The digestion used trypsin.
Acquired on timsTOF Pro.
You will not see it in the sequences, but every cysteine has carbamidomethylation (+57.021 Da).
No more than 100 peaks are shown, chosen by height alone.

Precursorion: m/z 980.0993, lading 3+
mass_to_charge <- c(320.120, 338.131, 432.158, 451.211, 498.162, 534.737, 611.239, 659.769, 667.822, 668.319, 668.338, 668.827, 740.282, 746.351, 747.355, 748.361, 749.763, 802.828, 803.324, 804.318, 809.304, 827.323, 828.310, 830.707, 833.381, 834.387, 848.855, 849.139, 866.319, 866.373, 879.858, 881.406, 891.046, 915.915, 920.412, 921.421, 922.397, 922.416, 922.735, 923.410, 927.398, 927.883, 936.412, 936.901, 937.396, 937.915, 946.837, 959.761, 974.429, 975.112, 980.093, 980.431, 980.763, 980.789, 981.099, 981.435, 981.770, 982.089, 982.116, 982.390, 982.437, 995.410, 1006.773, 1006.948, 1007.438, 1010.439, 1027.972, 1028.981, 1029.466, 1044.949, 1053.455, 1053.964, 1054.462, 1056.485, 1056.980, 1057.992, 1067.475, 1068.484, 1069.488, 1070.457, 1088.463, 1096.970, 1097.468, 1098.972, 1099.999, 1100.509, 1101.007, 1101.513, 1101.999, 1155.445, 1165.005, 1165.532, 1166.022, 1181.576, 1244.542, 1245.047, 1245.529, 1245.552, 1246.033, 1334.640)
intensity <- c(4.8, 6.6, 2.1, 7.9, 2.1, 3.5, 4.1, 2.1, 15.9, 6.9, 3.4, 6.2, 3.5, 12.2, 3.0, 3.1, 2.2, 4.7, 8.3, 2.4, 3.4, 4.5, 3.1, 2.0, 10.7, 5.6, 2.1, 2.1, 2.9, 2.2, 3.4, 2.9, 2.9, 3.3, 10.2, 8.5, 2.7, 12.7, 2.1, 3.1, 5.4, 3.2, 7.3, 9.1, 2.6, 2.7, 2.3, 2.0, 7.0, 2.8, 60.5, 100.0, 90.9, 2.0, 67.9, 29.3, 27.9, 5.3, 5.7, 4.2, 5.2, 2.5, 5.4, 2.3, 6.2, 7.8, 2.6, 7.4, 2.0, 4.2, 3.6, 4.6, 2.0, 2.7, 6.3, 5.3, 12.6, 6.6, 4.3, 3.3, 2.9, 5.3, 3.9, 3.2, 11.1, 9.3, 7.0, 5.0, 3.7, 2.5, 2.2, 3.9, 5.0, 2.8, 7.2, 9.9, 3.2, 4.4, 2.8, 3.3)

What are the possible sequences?
- SSYLCESGPQAHATDPGIFSSPVCTNR (99%)

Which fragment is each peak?
320.120 = b3-H2O, 338.131 = b3, 451.211 = b4, 611.239 = b5, 667.822 = y12^2+, 668.319 = y12^2+ 13C, 668.827 = y12^2+ 13C2, 740.282 = b6, 746.351 = y6, 747.355 = y6 13C, 802.828 = b15^2+, 803.324 = b15^2+ 13C, 809.304 = b7-H2O, 827.323 = b7, 833.381 = y7, 834.387 = y7 13C, 866.319 = b8-H2O, 879.858 = b17^2+, 920.412 = y8, 921.421 = y8 13C, 927.398 = b18-H2O^2+, 927.883 = b18-NH3^2+, 936.412 = b18^2+, 974.429 = precursor-NH3^3+, 980.093 = precursor^3+, 980.431 = precursor^3+ 13C, 980.763 = precursor^3+ 13C2, 981.099 = precursor^3+ 13C3, 1027.972 = y19^2+, 1044.949 = b20-NH3^2+, 1053.455 = b20^2+, 1053.964 = b20^2+ 13C, 1054.462 = b20^2+ 13C2, 1056.485 = y20^2+, 1056.980 = y20^2+ 13C, 1067.475 = y9, 1068.484 = y9 13C, 1069.488 = y9 13C2, 1088.463 = b21-NH3^2+, 1096.970 = b21^2+, 1097.468 = b21^2+ 13C, 1099.999 = y21^2+, 1100.509 = y21^2+ 13C, 1101.007 = y21^2+ 13C2, 1101.513 = y21^2+ 13C3, 1244.542 = y23^2+, 1245.047 = y23^2+ 13C, 1245.552 = y23^2+ 13C2, 1334.640 = y12

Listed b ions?
b3, b4, b5, b6, b7, b15, b17, b18, b20 and b21.

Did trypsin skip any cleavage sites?
None present.